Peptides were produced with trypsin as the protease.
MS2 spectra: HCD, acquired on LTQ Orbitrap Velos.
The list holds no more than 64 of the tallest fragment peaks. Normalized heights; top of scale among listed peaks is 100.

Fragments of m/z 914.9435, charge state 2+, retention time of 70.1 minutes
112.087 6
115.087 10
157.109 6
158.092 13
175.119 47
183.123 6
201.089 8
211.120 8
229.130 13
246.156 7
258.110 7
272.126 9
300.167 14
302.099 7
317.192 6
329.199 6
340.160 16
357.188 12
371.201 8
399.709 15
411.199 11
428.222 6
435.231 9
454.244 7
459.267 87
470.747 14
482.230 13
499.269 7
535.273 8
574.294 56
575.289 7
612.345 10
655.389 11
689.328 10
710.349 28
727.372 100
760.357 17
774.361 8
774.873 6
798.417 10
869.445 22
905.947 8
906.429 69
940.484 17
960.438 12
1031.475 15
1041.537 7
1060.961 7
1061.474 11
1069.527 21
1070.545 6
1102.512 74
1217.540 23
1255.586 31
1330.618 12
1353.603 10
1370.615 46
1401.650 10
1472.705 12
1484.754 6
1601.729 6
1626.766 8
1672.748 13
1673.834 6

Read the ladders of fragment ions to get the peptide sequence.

The neutral mass is 1827.872 Da for the 2+ precursor at m/z 914.9435.

y series from the C-terminal end, starting value H2O + H+ (19.018):
y1 175.119: +156.101 = R
y2 246.156: +71.037 = A
y3 317.192: +71.036 = A
y5 459.267: +142.075 = perhaps A + A
y6 574.294: +115.027 = D
y7 689.328: +115.034 = D
y8 760.357: +71.029 = A
y10 960.438: +200.081 = a gap consistent with A + E, or C + P
y11 1031.475: +71.037 = A
y12 1102.512: +71.037 = A
y13 1217.540: +115.028 = D
y14 1330.618: +113.078 = L/I
y15 1401.650: +71.032 = A
y16 1472.705: +71.055 = A
y17 1601.729: +129.024 = E
The whole peptide (MH+) lies 227.15 above the last y ion, matching a gap consistent with A + R, or K + V

b ions read from the N-terminal end; the starting point is a proton (1.007):
b 357.188: +356.181 = an unassigned stretch
b 428.222: +71.034 = A
b 612.345: +184.123 = a gap consistent with A + L/I
b 727.372: +115.027 = D
b 798.417: +71.045 = A
b 869.445: +71.028 = A
b 940.484: +71.039 = A
b 1069.527: +129.043 = E
b 1255.586: +186.059 = a gap consistent with A + D, or E + G
b 1370.615: +115.029 = D

What the steps support is (227.15 Da)EAALDAAAEADD(142.075 Da)AAR; they leave the rest open. I and L are not distinguished.

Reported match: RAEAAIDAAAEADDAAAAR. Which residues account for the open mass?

Gap 227.15 -> RA (227.138)
Gap 142.075 -> AA (142.074)
Whole peptide: calculated 1827.871 Da, measured 1827.872.

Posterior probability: 0.99
Identified fragments: 112.087: imm R-NH3 | 157.109: y1-H2O | 158.092: y1-NH3 | 175.119: y1 | 201.089: internal AE | 211.120: b2-NH3 | 229.130: y2-NH3 | 246.156: y2 | 258.110: internal DAA | 272.126: internal AEA | 300.167: y3-NH3 | 302.099: internal ADD | 317.192: y3 | 340.160: b3-NH3 | 357.188: b3 | 371.201: y4-NH3 | 411.199: b4-NH3 | 428.222: b4 | 435.231: b9^2 | 459.267: y5 | 470.747: b10^2 | 482.230: b5-NH3 | 535.273: b11^2 | 574.294: y6 | 612.345: b6 | 689.328: y7 | 710.349: b7-NH3 | 727.372: b7 | 760.357: y8 | 798.417: b8 | 869.445: b9 | 905.947: p-H2O^2 | 906.429: p-NH3^2 | 940.484: b10 | 960.438: y10 | 1031.475: y11 | 1041.537: a11 | 1069.527: b11 | 1102.512: y12 | 1217.540: y13 | 1255.586: b13 | 1330.618: y14 | 1353.603: b14-NH3 | 1370.615: b14 | 1401.650: y15 | 1472.705: y16 | 1601.729: y17